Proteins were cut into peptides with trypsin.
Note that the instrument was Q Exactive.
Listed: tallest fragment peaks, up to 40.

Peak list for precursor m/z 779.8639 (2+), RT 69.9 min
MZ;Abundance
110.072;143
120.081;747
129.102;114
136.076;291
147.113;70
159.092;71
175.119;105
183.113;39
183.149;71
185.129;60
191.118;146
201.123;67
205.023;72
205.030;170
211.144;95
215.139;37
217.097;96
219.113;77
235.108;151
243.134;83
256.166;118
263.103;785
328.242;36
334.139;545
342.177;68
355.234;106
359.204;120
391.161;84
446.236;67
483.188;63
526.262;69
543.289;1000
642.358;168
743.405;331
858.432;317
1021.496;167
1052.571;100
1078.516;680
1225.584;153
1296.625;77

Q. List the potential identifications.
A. FDAFGYDTVPSPSR
Confidence in the match: secure, 99%

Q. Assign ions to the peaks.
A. 175.119 (y1), 359.204 (y3), 446.236 (y4), 543.289 (y5), 642.358 (y6), 743.405 (y7), 858.432 (y8), 1021.496 (y9), 1078.516 (y10), 1225.584 (y11), 1296.625 (y12), 263.103 (b2), 334.139 (b3), 342.177 (y3-17), 526.262 (y5-17), 235.108 (a2), 183.113 (int TV-18), 191.118 (int AF-28), 201.123 (int TV), 219.113 (int AF), 391.161 (int DAFG), 483.188 (int FGYD), 120.081 (imm F), 136.076 (imm Y)

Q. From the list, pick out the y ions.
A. y1, y3, y4, y5, y6, y7, y8, y9, y10, y11 and y12.

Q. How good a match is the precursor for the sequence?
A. m/z calculated: 779.8623. Resulting error: +2.1 ppm.